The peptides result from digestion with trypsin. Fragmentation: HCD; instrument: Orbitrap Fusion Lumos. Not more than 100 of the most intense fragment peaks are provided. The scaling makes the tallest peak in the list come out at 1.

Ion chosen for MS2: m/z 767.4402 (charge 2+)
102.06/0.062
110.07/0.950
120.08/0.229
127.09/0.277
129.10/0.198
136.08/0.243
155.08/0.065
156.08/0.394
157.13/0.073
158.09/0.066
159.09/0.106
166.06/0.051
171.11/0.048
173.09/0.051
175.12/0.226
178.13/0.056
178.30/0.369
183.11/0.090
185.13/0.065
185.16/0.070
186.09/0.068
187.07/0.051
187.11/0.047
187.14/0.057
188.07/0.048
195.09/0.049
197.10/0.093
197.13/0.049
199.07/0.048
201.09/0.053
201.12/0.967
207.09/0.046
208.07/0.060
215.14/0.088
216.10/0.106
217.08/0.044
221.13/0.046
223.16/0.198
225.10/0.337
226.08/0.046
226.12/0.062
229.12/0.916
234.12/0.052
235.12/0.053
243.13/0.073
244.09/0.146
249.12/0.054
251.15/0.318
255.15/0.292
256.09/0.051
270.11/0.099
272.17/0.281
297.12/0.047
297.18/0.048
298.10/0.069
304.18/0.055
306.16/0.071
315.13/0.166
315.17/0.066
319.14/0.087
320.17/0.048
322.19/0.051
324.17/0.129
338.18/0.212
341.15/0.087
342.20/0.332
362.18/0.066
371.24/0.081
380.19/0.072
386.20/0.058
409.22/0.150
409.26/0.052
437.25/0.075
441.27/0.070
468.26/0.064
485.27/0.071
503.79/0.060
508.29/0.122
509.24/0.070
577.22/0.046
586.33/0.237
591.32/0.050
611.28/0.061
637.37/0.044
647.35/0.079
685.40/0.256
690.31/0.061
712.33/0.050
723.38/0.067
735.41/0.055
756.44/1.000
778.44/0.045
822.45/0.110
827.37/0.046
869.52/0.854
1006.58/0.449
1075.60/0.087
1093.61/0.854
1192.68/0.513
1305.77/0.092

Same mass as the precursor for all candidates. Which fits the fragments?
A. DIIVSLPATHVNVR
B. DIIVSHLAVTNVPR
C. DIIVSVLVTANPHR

(B)

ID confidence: near certain
Peak assignments: 110.07 = imm(H); 157.13 = internal LA-CO; 158.09 = y_1-NH3+; 171.11 = internal AV; 175.12 = y_1+; 185.13 = internal LA; 187.11 = internal VS; 197.10 = internal SH-CO; 197.13 = internal VP; 201.12 = a_2+; 207.09 = internal SH-H2O; 216.10 = internal TN; 223.16 = internal HL-CO; 225.10 = internal SH; 229.12 = b_2+; 251.15 = internal HL; 255.15 = y_2-NH3+; 272.17 = y_2+; 306.16 = internal VSH-H2O; 315.17 = internal VTN; 320.17 = internal SHL-H2O; 322.19 = internal HLA; 324.17 = internal VSH; 338.18 = internal SHL; 342.20 = b_3+; 371.24 = y_3+; 386.20 = internal AVTN; 409.22 = internal SHLA; 437.25 = internal IVSH; 441.27 = b_4+; 468.26 = y_4-NH3+; 503.79 = y_9++; 586.33 = y_5+; 647.35 = b_6-H2O+; 685.40 = y_6+; 756.44 = y_7+; 778.44 = b_7+; 869.52 = y_8+; 1006.58 = y_9+; 1075.60 = y_10-H2O+; 1093.61 = y_10+; 1192.68 = y_11+; 1305.77 = y_12+